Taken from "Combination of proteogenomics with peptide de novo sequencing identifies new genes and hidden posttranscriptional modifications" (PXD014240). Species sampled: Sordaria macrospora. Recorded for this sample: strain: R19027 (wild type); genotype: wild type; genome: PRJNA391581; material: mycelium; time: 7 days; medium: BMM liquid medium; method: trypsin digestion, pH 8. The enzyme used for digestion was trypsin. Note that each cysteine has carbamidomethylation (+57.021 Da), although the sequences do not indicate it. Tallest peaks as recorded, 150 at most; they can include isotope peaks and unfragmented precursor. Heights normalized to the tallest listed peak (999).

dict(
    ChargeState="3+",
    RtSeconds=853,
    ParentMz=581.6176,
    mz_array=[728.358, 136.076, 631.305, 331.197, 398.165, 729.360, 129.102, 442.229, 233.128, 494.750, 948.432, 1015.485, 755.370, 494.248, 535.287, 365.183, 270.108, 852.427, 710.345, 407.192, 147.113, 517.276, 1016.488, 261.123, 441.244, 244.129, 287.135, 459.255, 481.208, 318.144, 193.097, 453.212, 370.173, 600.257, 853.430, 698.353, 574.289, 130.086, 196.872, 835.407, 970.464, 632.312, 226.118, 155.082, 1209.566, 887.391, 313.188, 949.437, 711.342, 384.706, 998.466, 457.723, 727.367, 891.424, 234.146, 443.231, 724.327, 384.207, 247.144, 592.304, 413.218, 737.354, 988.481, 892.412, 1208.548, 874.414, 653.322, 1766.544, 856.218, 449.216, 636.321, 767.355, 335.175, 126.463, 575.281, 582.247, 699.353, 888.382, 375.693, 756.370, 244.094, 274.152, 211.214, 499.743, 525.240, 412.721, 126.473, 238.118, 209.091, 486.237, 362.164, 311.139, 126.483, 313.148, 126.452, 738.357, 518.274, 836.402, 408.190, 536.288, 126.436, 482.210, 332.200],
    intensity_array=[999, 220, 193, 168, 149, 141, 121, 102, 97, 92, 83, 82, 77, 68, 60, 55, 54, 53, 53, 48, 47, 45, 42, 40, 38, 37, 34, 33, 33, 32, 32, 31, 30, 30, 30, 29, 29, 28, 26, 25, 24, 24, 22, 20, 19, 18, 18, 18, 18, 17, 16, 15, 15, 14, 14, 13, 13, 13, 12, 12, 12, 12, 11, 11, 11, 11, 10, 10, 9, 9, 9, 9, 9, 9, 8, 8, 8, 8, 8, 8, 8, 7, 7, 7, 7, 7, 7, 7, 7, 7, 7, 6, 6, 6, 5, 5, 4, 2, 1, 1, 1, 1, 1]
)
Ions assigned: 129.102 y1-H2O, 130.086 y1-NH3, 136.076 Y immonium, 147.113 y1, 155.082 internal-PG, 226.118 b2-H2O, 233.128 internal-YP-CO, 234.146 y2, 244.094 internal-DQ, 244.129 b2, 261.123 internal-YP, 270.108 internal-PGD, 313.148 internal-QPS, 313.188 y3-H2O, 318.144 internal-PYG, 331.197 y3, 332.200 y3 isotope, 398.165 internal-PGDQ, 407.192 internal-DKY, 441.244 y4-H2O, 442.229 y4-NH3, 443.231 y4-NH3 isotope, 459.255 y4, 481.208 internal-YPYG, 482.210 internal-YPYG isotope, 517.276 b4-H2O, 518.274 b4-H2O isotope, 535.287 b4, 536.288 b4 isotope, 574.289 y5, 631.305 y6, 632.312 y6 isotope, 710.345 y7-H2O, 711.342 y7-H2O isotope, 728.358 y7, 729.360 y7 isotope, 835.407 b7-NH3, 852.427 b7, 853.430 b7 isotope, 891.424 y8, 948.432 y9, 949.437 y9 isotope, 998.466 b8-NH3, 1015.485 b8, 1016.488 b8 isotope, 1208.548 y11
Top hit: KDKYPYGYPGDQPSK
How sure: 99%
Elemental formula: C80H115N19O25 | Cleavages seen: 11 of 14 | Protein: Uncharacterized protein (SMACR_01839, A0A8S9A0M4) | Protein's organism: Sordaria macrospora | Order not shown by the fragments: K1-D2, K3-Y4, P5-Y6